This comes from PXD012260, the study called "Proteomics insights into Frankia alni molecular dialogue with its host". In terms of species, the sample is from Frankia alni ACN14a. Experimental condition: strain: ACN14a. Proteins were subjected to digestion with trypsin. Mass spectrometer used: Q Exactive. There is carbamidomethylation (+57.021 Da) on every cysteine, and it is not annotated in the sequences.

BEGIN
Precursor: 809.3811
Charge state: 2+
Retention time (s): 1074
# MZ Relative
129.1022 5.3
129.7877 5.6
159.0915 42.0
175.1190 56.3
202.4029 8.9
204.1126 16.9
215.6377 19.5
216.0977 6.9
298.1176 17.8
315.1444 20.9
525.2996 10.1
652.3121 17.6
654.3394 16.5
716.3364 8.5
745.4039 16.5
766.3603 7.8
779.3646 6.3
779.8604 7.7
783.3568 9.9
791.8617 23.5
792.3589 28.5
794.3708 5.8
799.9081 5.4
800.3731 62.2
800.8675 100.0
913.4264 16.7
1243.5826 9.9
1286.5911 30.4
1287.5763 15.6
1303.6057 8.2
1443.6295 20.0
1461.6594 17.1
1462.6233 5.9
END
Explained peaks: 175.1190 [y1 +R], 525.2996 [y4 +GHR], 654.3394 [y5 +E], 1303.6057 [y11], 652.3121 [y11²⁺], 716.3364 [y12²⁺ +Q], 315.1444 [b2 +WQ], 1443.6295 [b12], 766.3603 [y6-NH3], 913.4264 [y7-NH3], 1286.5911 [y11-NH3], 298.1176 [b2-NH3], 800.3731 [p-H2O²⁺], 800.8675 [p-NH3²⁺], 216.0977 [QS internal], 159.0915 [imm(W)]
Hits:
1) WQSSQAFEEGHRR, probable
Molecular formula: C69H100N24O22
Monoisotopic mass: 1616.7444 Da
Error: +2.0 ppm
Share of listed intensity explained: 68%
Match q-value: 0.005
Protein: PE-PGRS family protein PE_PGRS54 (FRAAL6064, Q0RCY6)
Precursor neutral mass: 1616.748 Da
Stretches of unproven order: S3-E8, G10-R12